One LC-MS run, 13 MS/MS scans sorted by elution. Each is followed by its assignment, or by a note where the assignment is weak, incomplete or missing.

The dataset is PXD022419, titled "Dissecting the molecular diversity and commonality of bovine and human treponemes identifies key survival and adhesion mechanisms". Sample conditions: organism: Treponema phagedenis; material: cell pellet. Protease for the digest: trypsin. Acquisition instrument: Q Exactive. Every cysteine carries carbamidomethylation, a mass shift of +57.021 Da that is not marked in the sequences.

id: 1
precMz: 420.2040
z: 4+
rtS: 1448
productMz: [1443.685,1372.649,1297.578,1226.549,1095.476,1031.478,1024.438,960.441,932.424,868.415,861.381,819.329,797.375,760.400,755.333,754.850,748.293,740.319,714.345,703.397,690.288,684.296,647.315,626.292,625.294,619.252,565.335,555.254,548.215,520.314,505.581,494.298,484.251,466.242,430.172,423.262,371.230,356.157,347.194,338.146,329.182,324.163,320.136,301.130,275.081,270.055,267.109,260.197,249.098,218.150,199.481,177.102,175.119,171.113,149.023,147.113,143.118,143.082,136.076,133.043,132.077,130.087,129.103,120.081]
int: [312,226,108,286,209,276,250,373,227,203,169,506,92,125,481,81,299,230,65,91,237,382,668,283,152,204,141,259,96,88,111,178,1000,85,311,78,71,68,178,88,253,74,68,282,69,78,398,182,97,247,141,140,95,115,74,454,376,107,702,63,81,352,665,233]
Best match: VAAM(ox)REDELYHEAK (very strong, 99%)
Share of listed intensity explained: 46%; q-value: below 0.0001; Stretches of unproven order: V1-A2, A3-E8
Assignments: y1-H2O at 129.103; y1-NH3 at 130.087; imm Y at 136.076; a2 at 143.118; y1 at 147.113; b2 at 171.113; y2 at 218.150; HEA-H2O internal at 320.136; y5++ at 324.163; y3-H2O at 329.182; HEA internal at 338.146; y3 at 347.194; YHE internal at 430.172; y4-H2O at 466.242; y4 at 484.251; M(ox)RED internal at 548.215; y5 at 647.315; y6 at 760.400; b9 at 1031.478; y11-CH4SO at 1372.649; y12-CH4SO at 1443.685

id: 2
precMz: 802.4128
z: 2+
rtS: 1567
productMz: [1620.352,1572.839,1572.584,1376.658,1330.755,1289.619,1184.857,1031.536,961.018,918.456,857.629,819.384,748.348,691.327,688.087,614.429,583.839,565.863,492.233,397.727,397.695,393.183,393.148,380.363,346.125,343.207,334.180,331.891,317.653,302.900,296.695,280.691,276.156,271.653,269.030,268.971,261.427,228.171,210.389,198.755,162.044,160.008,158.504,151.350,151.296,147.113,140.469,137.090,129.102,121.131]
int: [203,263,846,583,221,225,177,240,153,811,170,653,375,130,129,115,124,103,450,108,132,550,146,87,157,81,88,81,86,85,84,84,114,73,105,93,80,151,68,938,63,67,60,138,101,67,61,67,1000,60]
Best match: VKSEEIVAGAQSEEK (very strong, 99%)
Share of listed intensity explained: 45%; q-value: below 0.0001; Stretches of unproven order: V1-K2, A10-Q11, S12-E13
Assignments: y1-H2O at 129.102; y1 at 147.113; b2 at 228.171; y2 at 276.156; SEE internal at 346.125; y4 at 492.233; y6 at 691.327; y7 at 748.348; y8 at 819.384; y9 at 918.456; y10 at 1031.536; y12 at 1289.619; y13 at 1376.658

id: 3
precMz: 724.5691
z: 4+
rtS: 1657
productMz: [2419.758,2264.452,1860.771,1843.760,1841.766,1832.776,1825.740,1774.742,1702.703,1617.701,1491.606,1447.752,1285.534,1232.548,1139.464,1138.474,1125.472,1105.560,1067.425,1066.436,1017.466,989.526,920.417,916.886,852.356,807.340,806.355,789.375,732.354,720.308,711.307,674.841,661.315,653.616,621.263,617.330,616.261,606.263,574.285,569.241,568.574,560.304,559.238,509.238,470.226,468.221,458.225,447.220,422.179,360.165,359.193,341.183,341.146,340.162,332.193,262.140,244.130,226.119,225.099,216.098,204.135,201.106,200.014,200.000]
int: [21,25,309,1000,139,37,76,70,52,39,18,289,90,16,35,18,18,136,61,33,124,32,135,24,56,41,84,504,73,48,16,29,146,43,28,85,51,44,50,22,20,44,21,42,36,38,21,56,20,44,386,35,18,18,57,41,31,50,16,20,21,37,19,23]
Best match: QGTAQHNSMEAFHSHGASPMGASSQPDK (strong, 90%)
Share of listed intensity explained: 52%; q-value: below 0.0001; Stretches of unproven order: Q1-H13, S14-S18, D27-K28
Assignments: SQ internal at 216.098; HS internal at 225.099; QP internal at 226.119; y4++ at 244.130; y2 at 262.140; b4-H2O at 340.162; b4-NH3 at 341.146; y3-H2O at 341.183; y3 at 359.193; b7-H2O++ at 360.165; b5-H2O at 468.221; y4-NH3 at 470.226; y10++ at 509.238; b11-H2O++ at 569.241; y5 at 574.285; b6-NH3 at 606.263; y6 at 661.315; b13-H2O++ at 711.307; b13++ at 720.308; y7 at 732.354; y8 at 789.375; b8-H2O at 806.355; b8-NH3 at 807.340; b16-NH3++ at 852.356; y9 at 920.417; y10 at 1017.466; b10-H2O at 1066.436; b10-NH3 at 1067.425; b12-NH3 at 1285.534; b16-H2O at 1702.703; b17-NH3 at 1774.742; b18-H2O at 1860.771
Further peaks fit a co-eluting peptide: VDKDNTTIIDGAGK (2+, m/z 723.88): y2 at 204.135; y4 at 332.193; y5 at 447.220; b4 at 458.225; y6 at 560.304; y10 at 989.526

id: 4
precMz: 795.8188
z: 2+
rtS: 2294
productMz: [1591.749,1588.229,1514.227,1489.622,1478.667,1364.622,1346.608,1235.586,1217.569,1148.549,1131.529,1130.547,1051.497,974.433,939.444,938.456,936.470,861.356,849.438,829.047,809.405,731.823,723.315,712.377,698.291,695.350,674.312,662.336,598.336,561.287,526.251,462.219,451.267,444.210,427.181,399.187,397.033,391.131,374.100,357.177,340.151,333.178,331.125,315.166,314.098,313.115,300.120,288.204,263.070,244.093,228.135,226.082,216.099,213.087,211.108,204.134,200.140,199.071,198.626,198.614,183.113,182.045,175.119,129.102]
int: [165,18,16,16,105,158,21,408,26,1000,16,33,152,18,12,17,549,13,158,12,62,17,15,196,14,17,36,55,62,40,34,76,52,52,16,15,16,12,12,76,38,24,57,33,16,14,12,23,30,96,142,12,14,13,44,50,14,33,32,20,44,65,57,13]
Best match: DM(ox)QDM(ox)EFTVEEGK (strong, 90%)
Share of listed intensity explained: 11%; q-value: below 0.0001; Stretches of unproven order: D1-M2, D4-M5, G12-K13
Assignments: y1-H2O at 129.102; b2-CH4SO at 199.071; y2 at 204.134; b2 at 263.070; y3-H2O at 315.166; y3 at 333.178; b3-NH3 at 374.100; b3 at 391.131; y4-H2O at 444.210; y4 at 462.219; y5 at 561.287; y6 at 662.336; y7 at 809.405; y8 at 938.456
Further peaks fit a co-eluting peptide: INESPDSHNFYLR (2+, m/z 796.38): y1 at 175.119; b2 at 228.135; y2 at 288.204; b3 at 357.177; y3 at 451.267; y4 at 598.336; y5 at 712.377; y6 at 849.438; y7 at 936.470; y8 at 1051.497; y9 at 1148.549; y10 at 1235.586; y11 at 1364.622; y12 at 1478.667

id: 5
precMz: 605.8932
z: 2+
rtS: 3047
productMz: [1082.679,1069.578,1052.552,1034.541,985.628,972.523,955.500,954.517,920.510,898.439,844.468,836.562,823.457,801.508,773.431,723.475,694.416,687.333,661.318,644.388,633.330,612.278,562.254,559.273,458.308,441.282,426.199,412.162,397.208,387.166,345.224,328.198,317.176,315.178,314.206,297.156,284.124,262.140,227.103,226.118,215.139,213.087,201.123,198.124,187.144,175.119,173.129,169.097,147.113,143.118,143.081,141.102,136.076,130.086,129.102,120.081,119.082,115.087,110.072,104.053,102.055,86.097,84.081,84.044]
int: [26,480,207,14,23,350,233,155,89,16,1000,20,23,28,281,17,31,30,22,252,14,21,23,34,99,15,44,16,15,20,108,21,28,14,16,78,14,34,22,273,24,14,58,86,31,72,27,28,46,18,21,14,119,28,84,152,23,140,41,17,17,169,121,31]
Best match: KPAISILLIDK (strong, 90%)
Share of listed intensity explained: 11%; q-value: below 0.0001; Stretches of unproven order: A3-I4, S5-L7
Assignments: imm K-NH3 at 84.081; imm L/I at 86.097; y1-H2O at 129.102; y1-NH3 at 130.086; y1 at 147.113; y2 at 262.140; b7 at 723.475; y7 at 801.508; b8 at 836.562; y9 at 985.628; y10 at 1082.679
Further peaks fit a co-eluting peptide: AAPQAEWIGLR (2+, m/z 606.33): b2 at 143.081; y1 at 175.119; y3 at 345.224; y4 at 458.308; y5 at 644.388; y6 at 773.431; y7 at 844.468; y8 at 972.523; y9 at 1069.578

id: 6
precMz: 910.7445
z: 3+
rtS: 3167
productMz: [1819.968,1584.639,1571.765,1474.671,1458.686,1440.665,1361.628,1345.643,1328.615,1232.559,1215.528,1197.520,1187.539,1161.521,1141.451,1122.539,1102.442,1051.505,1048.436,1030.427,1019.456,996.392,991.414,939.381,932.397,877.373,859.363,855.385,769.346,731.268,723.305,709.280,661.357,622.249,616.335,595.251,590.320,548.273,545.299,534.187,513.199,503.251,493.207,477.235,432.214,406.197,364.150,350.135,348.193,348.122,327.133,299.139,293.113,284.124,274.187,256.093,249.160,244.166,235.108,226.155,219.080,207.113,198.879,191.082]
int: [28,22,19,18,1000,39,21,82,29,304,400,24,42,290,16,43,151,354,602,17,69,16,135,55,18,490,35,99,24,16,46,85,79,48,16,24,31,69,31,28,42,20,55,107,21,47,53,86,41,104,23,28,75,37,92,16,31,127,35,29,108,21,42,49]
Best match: M(ox)AEEGIDAYYIPSSDAHQSEYLPK (strong, 90%)
Share of listed intensity explained: 30%; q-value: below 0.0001; Stretches of unproven order: M1-A2, E4-G5, I6-Y9, S13-L22, P23-K24
Assignments: a2 at 191.082; b2 at 219.080; y2-H2O at 226.155; y2 at 244.166; b3-CH4SO at 284.124; b3 at 348.122; DAY internal at 350.135; EYL internal at 406.197; EYLP internal at 503.251; DAYY internal at 513.199; b5 at 534.187; PSSDAH internal at 595.251; b9-CH4SO at 932.397; b9 at 996.392; b10-H2O at 1141.451; y12 at 1361.628; y13-H2O at 1440.665; y13 at 1458.686; y14 at 1571.765
Further peaks fit a co-eluting peptide: LAYELALGNPASECGEK (2+, m/z 911.44): b3 at 348.193; b4 at 477.235; y4 at 493.207; b5 at 590.320; y5 at 622.249; b6 at 661.357; y6 at 709.280; y8 at 877.373; y9 at 991.414; y10 at 1048.436; y11 at 1161.521; y12 at 1232.559; y13 at 1345.643

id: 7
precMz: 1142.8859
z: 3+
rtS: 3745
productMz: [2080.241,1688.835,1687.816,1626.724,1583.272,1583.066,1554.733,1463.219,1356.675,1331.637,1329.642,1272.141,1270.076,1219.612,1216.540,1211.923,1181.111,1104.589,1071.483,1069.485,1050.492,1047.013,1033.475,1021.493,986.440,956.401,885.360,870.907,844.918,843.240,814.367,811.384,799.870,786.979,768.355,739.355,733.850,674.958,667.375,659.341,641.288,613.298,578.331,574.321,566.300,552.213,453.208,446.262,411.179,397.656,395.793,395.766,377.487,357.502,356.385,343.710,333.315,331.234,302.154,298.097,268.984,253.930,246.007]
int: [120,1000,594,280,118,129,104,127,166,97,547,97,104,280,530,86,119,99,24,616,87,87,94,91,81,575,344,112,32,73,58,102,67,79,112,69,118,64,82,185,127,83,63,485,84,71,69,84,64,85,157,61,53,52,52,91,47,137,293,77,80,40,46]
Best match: VMAMAHEDAIFLHCLPSFHDTNTTIGADIAK (very strong, 99%)
Share of listed intensity explained: 55%; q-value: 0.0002; Stretches of unproven order: V1-A3, M4-H6, E7-D8, P16-F18, T21-I25, G26-A27, I29-K31
Assignments: HC internal at 298.097; b3 at 302.154; y3 at 331.234; LHC internal at 411.179; y4 at 446.262; y6 at 574.321; a6 at 613.298; b6 at 641.288; b13++ at 733.850; b8 at 885.360; b9 at 956.401; b10 at 1069.485; y11 at 1104.589; b11 at 1216.540; y12 at 1219.612; b12 at 1329.642; y13 at 1356.675; y28-NH3++ at 1554.733; b14 at 1626.724; y16 at 1687.816

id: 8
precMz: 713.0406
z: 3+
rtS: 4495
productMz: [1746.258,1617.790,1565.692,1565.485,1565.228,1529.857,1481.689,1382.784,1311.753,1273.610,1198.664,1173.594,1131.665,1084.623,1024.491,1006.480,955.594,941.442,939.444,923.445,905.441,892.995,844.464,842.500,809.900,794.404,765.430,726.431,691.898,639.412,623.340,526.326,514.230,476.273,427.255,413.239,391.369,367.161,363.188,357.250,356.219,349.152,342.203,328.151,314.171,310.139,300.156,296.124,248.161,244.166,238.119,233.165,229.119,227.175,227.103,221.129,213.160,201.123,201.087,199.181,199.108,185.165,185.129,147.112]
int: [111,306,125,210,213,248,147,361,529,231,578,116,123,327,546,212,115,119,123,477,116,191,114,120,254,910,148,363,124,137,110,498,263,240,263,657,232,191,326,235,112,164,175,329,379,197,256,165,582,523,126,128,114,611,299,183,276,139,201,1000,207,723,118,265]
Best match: IVEALLPETFTEGNFLDTK (very strong, 99%)
Share of listed intensity explained: 43%; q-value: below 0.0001; Stretches of unproven order: I1-V2, P7-F10, G13-N14
Assignments: y1 at 147.112; a2 at 185.165; b2 at 213.160; y2 at 248.161; VEA internal at 300.156; PET-H2O internal at 310.139; EAL internal at 314.171; PET internal at 328.151; b3 at 342.203; y3 at 363.188; b4 at 413.239; EALL internal at 427.255; y4 at 476.273; b5 at 526.326; y5 at 623.340; b6 at 639.412; y7 at 794.404; y8-H2O at 905.441; y8 at 923.445; y9-H2O at 1006.480; y9 at 1024.491; y13-NH3 at 1481.689

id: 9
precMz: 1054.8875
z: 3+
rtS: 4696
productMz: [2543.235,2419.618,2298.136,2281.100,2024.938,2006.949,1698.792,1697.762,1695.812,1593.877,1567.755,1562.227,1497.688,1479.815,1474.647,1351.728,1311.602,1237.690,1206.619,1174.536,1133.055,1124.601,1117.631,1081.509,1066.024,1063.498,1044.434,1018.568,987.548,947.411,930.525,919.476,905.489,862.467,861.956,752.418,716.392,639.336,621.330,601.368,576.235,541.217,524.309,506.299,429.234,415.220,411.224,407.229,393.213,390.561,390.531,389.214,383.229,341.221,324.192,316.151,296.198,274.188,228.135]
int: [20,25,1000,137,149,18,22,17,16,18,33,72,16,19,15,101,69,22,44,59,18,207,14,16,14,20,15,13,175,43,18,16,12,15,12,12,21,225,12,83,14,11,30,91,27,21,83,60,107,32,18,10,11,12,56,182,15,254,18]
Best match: (pyro)-QLVSLDLIPAYEDENKNIHGTIDVLDVR (very strong, 99%)
Share of listed intensity explained: 77%; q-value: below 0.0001; Stretches of unproven order: Q1-V3, P9-E12, T21-I22, V24-L25, V27-R28
Assignments: NI internal at 228.135; y2 at 274.188; a3 at 296.198; SLD internal at 316.151; b3 at 324.192; a4 at 383.229; y3 at 389.214; b4-H2O at 393.213; b4 at 411.224; VSLD internal at 415.220; SLDL internal at 429.234; b5-H2O at 506.299; b5 at 524.309; y5 at 601.368; b6-H2O at 621.330; b6 at 639.336; y6 at 716.392; b7 at 752.418; y15++ at 861.956; y16++ at 919.476; y8 at 930.525; y9 at 987.548; y10 at 1124.601; y11 at 1237.690; y12 at 1351.728; y13 at 1479.815; y14 at 1593.877; y20-NH3 at 2281.100; y20 at 2298.136

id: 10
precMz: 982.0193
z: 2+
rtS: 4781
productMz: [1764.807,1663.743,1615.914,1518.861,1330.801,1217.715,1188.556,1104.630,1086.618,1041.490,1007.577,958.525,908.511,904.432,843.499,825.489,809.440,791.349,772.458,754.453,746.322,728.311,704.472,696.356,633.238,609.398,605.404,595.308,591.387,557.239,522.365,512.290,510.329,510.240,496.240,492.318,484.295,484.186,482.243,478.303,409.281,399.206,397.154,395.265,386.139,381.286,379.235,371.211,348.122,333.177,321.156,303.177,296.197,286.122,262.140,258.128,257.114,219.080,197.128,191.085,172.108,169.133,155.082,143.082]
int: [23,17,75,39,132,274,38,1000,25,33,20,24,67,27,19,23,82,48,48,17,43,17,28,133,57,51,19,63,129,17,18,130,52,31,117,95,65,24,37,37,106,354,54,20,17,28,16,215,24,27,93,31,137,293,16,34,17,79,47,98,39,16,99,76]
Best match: SMEPGMIIPVVITVYADK (very strong, 99%)
Share of listed intensity explained: 72%; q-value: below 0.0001; Stretches of unproven order: S1-M2, G5-M6, D17-K18
Assignments: PG internal at 155.082; PV-CO internal at 169.133; a2 at 191.085; PV internal at 197.128; b2 at 219.080; y2 at 262.140; PGM internal at 286.122; PVV internal at 296.197; y3 at 333.177; b3 at 348.122; PGMI internal at 399.206; IPVV internal at 409.281; b5-H2O at 484.186; y4 at 496.240; PVVIT internal at 510.329; PGMII internal at 512.290; y5 at 595.308; PVVITV internal at 609.398; b6 at 633.238; y6 at 696.356; b7-H2O at 728.311; b7 at 746.322; y7 at 809.440; y8 at 908.511; y9 at 1007.577; y10-H2O at 1086.618; y10 at 1104.630; y11 at 1217.715; y12 at 1330.801; y14 at 1518.861; y15 at 1615.914

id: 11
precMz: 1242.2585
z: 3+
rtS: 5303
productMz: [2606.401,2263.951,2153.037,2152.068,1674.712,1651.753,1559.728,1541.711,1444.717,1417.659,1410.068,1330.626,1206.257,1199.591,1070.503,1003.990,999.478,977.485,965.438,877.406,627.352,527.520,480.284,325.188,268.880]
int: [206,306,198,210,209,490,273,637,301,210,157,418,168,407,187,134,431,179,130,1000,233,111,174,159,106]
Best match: AGVPVWNGLTDDFHPTQM(ox)LADIMTVEENFGYLK (weak, 60%); none of these (weak, 40%)
Assignments: b4 at 325.188; y4 at 480.284; y5 at 627.352; y8 at 999.478; y10 at 1199.591; y11 at 1330.626; y13-NH3 at 1541.711; b30++ at 1651.753; y19-CH4SO at 2152.068

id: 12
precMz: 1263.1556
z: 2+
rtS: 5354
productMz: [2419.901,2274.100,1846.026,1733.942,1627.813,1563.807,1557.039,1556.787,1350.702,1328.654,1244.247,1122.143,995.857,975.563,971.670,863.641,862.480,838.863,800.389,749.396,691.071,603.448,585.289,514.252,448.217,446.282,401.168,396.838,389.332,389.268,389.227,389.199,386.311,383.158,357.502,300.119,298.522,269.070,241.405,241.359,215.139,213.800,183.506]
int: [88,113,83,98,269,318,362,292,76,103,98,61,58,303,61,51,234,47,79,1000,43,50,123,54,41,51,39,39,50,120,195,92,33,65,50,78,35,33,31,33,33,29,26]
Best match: ITPSDTLAVNYLM(ox)DLLPSLYNR (strong, 90%)
Share of listed intensity explained: 44%; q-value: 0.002; Stretches of unproven order: I1-T2, P3-D5, T6-V9, N10-Y11, L12-D14, P17-R22
Assignments: b2 at 215.139; PSD internal at 300.119; TPSD internal at 401.168; AVNY internal at 448.217; b5 at 514.252; PSDTLA internal at 585.289; y6 at 749.396; y7 at 862.480; y8 at 975.563; y11 at 1350.702; y13 at 1627.813

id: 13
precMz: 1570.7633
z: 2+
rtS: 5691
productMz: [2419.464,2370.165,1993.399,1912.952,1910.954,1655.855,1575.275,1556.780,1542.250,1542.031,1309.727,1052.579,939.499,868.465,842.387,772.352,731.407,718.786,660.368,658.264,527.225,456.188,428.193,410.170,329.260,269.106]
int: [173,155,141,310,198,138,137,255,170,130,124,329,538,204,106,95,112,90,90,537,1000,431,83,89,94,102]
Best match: (pyro)-QTGWAMLASNSVQEVMDSAVIAHAATLEAR (strong, 90%)
Share of listed intensity explained: 64%; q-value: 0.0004; Stretches of unproven order: Q1-W4, S9-D17, S18-V20, A25-R30
Assignments: a4 at 428.193; b4 at 456.188; b5 at 527.225; b6 at 658.264; y6 at 660.368; y7 at 731.407; b8 at 842.387; y8 at 868.465; y9 at 939.499; y10 at 1052.579; y13 at 1309.727; y23 at 2370.165